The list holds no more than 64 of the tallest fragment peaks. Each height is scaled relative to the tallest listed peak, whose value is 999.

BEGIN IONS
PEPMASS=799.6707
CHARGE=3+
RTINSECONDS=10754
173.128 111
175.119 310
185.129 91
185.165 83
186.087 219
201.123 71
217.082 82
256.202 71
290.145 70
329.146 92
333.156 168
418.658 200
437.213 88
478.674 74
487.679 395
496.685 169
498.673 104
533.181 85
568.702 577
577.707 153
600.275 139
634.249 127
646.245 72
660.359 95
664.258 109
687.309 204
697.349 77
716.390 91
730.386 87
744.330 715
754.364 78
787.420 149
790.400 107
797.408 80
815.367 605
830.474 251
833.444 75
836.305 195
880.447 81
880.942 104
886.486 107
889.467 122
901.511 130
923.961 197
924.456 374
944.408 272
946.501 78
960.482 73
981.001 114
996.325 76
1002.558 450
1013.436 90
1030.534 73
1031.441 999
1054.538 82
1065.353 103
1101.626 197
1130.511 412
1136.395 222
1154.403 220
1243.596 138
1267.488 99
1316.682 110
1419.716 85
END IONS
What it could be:
1) M[Oxidation]E[Carbamidomethyl]TTQGDC[Carbamidomethyl]SALVSEAGSYFDR: 40%
2) M[Oxidation]ETTQGD[Carbamidomethyl]C[Carbamidomethyl]SALVSEAGSYFDR: 15%
3) none of these: 45%
These differ only in where the modification sits.
Precursor neutral mass: 2395.990 Da
Assigned peaks (best match): y1 175.119; AL internal 185.129; QG internal 186.087; SE internal 217.082; y2 290.145; y3 437.213; y4 600.275; b5-H2O 646.245; b5 664.258; y5 687.309; y6 744.330; y7 815.367; b7 836.305; y8 944.408; b8 996.325; y9-H2O 1013.436; y9 1031.441; b9-H2O 1065.353; y10 1130.511; b10-H2O 1136.395; b10 1154.403; y11 1243.596; b11 1267.488

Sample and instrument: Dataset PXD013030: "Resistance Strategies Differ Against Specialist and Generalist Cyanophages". Sample conditions: organism: Synechococcus; treatment: cyanophage infection. Peptides were generated by digestion with trypsin. Precursors were fragmented using HCD; instrument: Q Exactive.